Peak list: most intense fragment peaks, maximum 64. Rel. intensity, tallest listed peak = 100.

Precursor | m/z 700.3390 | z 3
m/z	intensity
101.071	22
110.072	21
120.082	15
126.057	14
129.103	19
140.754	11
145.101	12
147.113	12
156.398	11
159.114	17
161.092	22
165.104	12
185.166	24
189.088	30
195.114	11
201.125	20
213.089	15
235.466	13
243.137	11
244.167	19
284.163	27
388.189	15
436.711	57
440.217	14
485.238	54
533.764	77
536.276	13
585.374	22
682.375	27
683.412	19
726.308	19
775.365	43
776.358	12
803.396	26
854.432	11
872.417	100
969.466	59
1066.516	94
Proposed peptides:
* STISSIDNSQPPPPSNTNDK (0.90)
Mods: none
Calculated mass: 2097.9815 Da
Mass error: +6.5 ppm
Explained intensity: 65%
Backbone bonds with an ion: 6 of 19
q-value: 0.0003
Protein match: Mitochondrial inner membrane i-AAA protease supercomplex subunit YME1 (YME1, P32795)
Order not shown by the fragments: S1-T2, I3-Q10, P14-D19
Matched peaks: 147.11 y1, 775.37 y7, 388.19 y7++, 872.42 y8, 436.71 y8++, 969.47 y9, 485.24 y9++, 1066.52 y10, 533.76 y10++, 189.09 b2, 129.10 y1-H2O, 284.16 b3-H2O, 161.09 a2, 195.11 internal-PP, 201.13 internal-IS, 101.07 Q immonium

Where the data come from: Material from Saccharomyces cerevisiae was analysed. Sample conditions: material: mitochondria; genotype: wild type; method: Orbitrap Exploris 480, DDA positive mode. Proteolysis was carried out with trypsin. Method used for fragmentation: HCD.